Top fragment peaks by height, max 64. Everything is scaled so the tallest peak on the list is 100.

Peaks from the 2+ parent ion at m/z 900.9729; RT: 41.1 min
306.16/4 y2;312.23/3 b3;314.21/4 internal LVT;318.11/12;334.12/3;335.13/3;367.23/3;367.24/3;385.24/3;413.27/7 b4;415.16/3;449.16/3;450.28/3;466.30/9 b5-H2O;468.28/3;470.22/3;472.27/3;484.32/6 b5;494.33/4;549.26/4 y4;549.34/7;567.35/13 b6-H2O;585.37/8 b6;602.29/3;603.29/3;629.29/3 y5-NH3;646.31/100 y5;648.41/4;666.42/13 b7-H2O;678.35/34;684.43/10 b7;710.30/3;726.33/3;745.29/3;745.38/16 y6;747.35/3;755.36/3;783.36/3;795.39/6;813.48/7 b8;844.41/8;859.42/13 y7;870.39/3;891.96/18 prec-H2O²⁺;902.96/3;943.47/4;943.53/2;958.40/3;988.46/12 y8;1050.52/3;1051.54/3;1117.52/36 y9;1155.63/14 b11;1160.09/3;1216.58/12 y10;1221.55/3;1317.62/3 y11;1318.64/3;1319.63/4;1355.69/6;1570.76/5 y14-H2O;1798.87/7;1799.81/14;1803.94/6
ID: VLVTATVEENVPGWMR
Probability correct: 0.99
Modifications: none
Mass error: +4.0 ppm
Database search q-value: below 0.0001
From protein: Ribonuclease PH (rph, B8GXP2)
Organism: Caulobacter vibrioides
Neutral mass: 1799.931 Da
Order not shown by the fragments: V1-V3, G13-W14, M15-R16

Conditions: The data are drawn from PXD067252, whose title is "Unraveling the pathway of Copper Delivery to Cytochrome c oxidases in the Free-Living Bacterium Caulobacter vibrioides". Material from Caulobacter vibrioides NA1000 was analysed. Sample conditions: strain: NA1000; material: whole cells. Protease for the digest: trypsin. Mass spectrometer: timsTOF Pro.